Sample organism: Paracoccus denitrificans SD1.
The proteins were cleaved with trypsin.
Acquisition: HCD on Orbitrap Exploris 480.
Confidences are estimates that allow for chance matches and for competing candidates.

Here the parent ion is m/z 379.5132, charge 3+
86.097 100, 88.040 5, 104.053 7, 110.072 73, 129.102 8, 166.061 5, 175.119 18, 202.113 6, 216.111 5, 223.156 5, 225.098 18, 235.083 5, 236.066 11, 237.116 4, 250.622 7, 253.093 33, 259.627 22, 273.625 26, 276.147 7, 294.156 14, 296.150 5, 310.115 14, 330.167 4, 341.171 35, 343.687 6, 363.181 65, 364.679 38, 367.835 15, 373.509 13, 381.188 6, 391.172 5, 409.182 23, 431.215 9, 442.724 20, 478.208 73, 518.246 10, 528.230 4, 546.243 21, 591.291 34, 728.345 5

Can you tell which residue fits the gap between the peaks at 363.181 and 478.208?
The spacing comes out at 115.027. That corresponds to aspartate (D), residue mass 115.027.

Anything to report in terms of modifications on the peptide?
None to report.

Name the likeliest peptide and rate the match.
1. DHGVHIDGMR: secure

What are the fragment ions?
imm. L/I (86.097) | a1 (88.040) | imm. M (104.053) | imm. H (110.072) | y1 (175.119) | a2 (225.098) | b2-H2O (235.083) | b2 (253.093) | b5++ (273.625) | internal HGV (294.156) | y5++ (296.150) | b3 (310.115) | b6++ (330.167) | y9+++ (341.171) | y3 (363.181) | y6++ (364.679) | precursor-H2O+++ (373.509) | a4 (381.188) | b4-H2O (391.172) | b4 (409.182) | internal HGVH (431.215) | y8++ (442.724) | y4 (478.208) | a5 (518.246) | b5-H2O (528.230) | b5 (546.243) | y5 (591.291) | y6 (728.345)